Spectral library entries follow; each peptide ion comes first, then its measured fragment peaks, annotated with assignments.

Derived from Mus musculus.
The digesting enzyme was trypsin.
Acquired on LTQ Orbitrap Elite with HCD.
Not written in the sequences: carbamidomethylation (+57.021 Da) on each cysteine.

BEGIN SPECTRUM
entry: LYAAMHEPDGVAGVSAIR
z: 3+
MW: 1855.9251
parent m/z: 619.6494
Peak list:
mz=120.081; h=2115
mz=129.102; h=9999
mz=130.086; h=1718
mz=136.076; h=6735; ann=immonium Y
mz=147.113; h=3986
mz=159.092; h=1588
mz=171.113; h=1162
mz=173.128; h=1461
mz=175.119; h=4410; ann=y1
mz=178.283; h=4524
mz=196.145; h=1074
mz=199.180; h=1176
mz=201.124; h=1702
mz=228.134; h=1327; ann=internal GVA
mz=244.166; h=1439
mz=249.160; h=5600; ann=a2
mz=258.091; h=1515
mz=275.208; h=3423
mz=277.155; h=2036; ann=b2
mz=301.188; h=2109
mz=371.175; h=1220
mz=414.237; h=1116
mz=446.272; h=4237; ann=y4
mz=499.296; h=1435
mz=520.289; h=4834
mz=540.223; h=2481
mz=545.342; h=1103; ann=y5
mz=560.338; h=1288
mz=570.334; h=1591
mz=578.785; h=1155
mz=602.358; h=6005; ann=y6
mz=610.332; h=1999
mz=614.003; h=1444
mz=614.341; h=2514
mz=669.394; h=1285
mz=670.419; h=1077
mz=673.399; h=5865; ann=y7
mz=675.870; h=1273
mz=688.432; h=1218
mz=732.409; h=1175
mz=734.918; h=1286
mz=755.419; h=6495
mz=765.414; h=1284
mz=767.930; h=1242
mz=782.476; h=1418
mz=790.898; h=2479; ann=y16(2+)
mz=792.427; h=3360
mz=802.396; h=2811
mz=804.386; h=1254
mz=816.373; h=1698; ann=b7
mz=824.472; h=1132
mz=826.459; h=3165
mz=829.483; h=1639; ann=y9
mz=872.428; h=1445; ann=y17(2+)
mz=873.444; h=1047
mz=913.457; h=1081
mz=913.963; h=2107
mz=957.608; h=1251
mz=958.478; h=1886
mz=1039.564; h=1932
mz=1041.563; h=5121; ann=y11
mz=1057.544; h=2203
mz=1085.470; h=2413; ann=b10
mz=1170.612; h=1916; ann=y12
END SPECTRUM
Confidence: confident

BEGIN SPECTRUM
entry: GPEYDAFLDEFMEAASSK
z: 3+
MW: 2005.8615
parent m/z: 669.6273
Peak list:
mz=120.081; h=9999; ann=immonium F
mz=129.102; h=5094; ann=y1-18
mz=130.086; h=877; ann=y1-17
mz=136.076; h=2684; ann=immonium Y
mz=145.097; h=863
mz=147.112; h=1400; ann=y1
mz=159.092; h=2556
mz=173.128; h=1124
mz=175.118; h=1697
mz=178.294; h=947
mz=183.149; h=849
mz=187.144; h=1102
mz=201.123; h=1405
mz=211.144; h=846
mz=215.139; h=1171
mz=217.081; h=848
mz=227.103; h=895
mz=228.134; h=847
mz=229.118; h=1084
mz=232.112; h=1185
mz=244.129; h=970
mz=245.077; h=1536
mz=274.187; h=1378
mz=284.126; h=950; ann=b3
mz=288.203; h=2423
mz=321.177; h=1659; ann=y3
mz=392.212; h=1085; ann=y4
mz=463.251; h=2353; ann=y5
mz=562.214; h=895; ann=b5
mz=575.309; h=1441
mz=592.294; h=4212; ann=y6
mz=633.253; h=926; ann=b6
mz=651.337; h=1223
mz=658.385; h=944
mz=723.334; h=4540; ann=y7
mz=730.391; h=847
mz=746.897; h=823
mz=749.393; h=1023
mz=779.418; h=888
mz=780.319; h=1228; ann=b7
mz=780.907; h=1338
mz=801.386; h=881
mz=803.431; h=1673
mz=803.691; h=827
mz=806.095; h=1065
mz=806.433; h=2014
mz=817.439; h=1191
mz=830.935; h=1864
mz=831.434; h=2494
mz=838.458; h=1137
mz=870.404; h=2457; ann=y8
mz=872.423; h=1287
mz=881.455; h=2570
mz=881.954; h=3097
mz=893.421; h=855
mz=930.502; h=1055
mz=944.474; h=1092
mz=945.493; h=830
mz=946.510; h=927
mz=973.462; h=914
mz=979.514; h=1296
mz=999.462; h=1245
mz=1114.473; h=1665; ann=y10
mz=1137.480; h=1082; ann=b10
END SPECTRUM
Confidence: confident